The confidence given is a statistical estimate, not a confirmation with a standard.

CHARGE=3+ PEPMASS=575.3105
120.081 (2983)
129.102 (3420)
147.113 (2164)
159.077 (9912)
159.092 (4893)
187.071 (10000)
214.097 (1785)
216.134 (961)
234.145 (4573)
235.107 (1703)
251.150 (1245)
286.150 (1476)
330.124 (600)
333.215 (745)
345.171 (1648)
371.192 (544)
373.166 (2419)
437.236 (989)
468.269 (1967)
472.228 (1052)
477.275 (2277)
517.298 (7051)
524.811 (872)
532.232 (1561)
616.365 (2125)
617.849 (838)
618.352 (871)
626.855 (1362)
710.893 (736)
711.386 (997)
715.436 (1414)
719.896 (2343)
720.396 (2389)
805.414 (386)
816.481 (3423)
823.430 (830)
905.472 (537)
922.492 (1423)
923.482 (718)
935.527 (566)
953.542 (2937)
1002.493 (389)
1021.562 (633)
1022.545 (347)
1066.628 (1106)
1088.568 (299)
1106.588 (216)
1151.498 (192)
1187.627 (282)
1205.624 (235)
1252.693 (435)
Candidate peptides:
  DAVWWLHTVVPSVSK (99%)
Modified residues: none
Elemental formula: C82H122N20O21
Calculated monoisotopic mass: 1722.9093 Da
Mass error: +0.2 ppm
Matched intensity: 80%
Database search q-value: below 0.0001
From protein: Integrator complex subunit 1 (Ints1, Q6P4S8)
Residues: 590-604
Neutral mass: 1722.910 Da
Order taken from the database: D1-A2, P11-S12
Peak identities:
120.081 (2983) "?"
129.102 (3420) "y(1)-H2O"
147.113 (2164) "y(1)"
159.077 (9912) "a(2)"
159.092 (4893) "imm(W)"
187.071 (10000) "b(2)"
214.097 (1785) "?"
216.134 (961) "y(2)-H2O"
234.145 (4573) "y(2)"
235.107 (1703) "?"
251.150 (1245) "internal-LH"
286.150 (1476) "?"
330.124 (600) "?"
333.215 (745) "y(3)"
345.171 (1648) "internal-WW-CO"
371.192 (544) "internal-PSVS"
373.166 (2419) "internal-WW"
437.236 (989) "?"
468.269 (1967) "y(9)-H2O++"
472.228 (1052) "?"
477.275 (2277) "y(9)++"
517.298 (7051) "y(5)"
524.811 (872) "y(10)-H2O++"
532.232 (1561) "?"
616.365 (2125) "y(6)"
617.849 (838) "y(11)-H2O++"
618.352 (871) "y(11)-H2O++ iso1"
626.855 (1362) "y(11)++"
710.893 (736) "y(12)-H2O++"
711.386 (997) "y(12)-NH3++"
715.436 (1414) "y(7)"
719.896 (2343) "y(12)++"
720.396 (2389) "y(12)++ iso1"
805.414 (386) "?"
816.481 (3423) "y(8)"
823.430 (830) "?"
905.472 (537) "?"
922.492 (1423) "?"
923.482 (718) "?"
935.527 (566) "y(9)-H2O"
953.542 (2937) "y(9)"
1002.493 (389) "?"
1021.562 (633) "?"
1022.545 (347) "?"
1066.628 (1106) "y(10)"
1088.568 (299) "?"
1106.588 (216) "?"
1151.498 (192) "?"
1187.627 (282) "?"
1205.624 (235) "?"
1252.693 (435) "y(11)"

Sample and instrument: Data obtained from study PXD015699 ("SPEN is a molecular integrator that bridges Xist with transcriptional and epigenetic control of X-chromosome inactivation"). Sample species: Mus musculus. Experimental condition: material: nuclear extract; extract: GFP-trap immunoprecipitate. Protein digestion was performed with trypsin. Acquisition details: instrument Q Exactive HF-X, fragmentation HCD.